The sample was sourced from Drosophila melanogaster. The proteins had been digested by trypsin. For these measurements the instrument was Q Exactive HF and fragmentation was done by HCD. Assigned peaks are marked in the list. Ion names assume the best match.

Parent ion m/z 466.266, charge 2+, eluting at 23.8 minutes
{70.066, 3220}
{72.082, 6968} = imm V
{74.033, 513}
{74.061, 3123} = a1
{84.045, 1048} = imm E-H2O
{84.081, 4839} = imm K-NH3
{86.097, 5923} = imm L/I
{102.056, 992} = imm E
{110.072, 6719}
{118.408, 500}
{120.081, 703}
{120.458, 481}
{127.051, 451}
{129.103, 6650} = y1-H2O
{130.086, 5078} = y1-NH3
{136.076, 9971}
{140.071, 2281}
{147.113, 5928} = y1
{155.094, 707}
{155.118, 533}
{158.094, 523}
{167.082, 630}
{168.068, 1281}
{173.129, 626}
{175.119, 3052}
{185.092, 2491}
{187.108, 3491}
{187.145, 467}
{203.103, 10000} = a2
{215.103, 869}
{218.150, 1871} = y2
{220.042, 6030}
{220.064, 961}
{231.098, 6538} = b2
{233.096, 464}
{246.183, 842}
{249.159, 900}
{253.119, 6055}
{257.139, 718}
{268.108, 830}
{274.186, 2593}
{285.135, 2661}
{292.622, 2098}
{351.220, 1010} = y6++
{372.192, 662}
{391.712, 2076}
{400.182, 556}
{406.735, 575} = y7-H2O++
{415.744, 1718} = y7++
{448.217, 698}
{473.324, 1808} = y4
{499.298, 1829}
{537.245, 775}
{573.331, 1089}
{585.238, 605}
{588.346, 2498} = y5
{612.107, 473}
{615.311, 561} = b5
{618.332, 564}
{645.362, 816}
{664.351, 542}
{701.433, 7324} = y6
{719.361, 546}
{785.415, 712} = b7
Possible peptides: {"TELDRVAK": "firm, 99%"}
Modified residues: none
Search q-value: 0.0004
Observed mass: 930.517 Da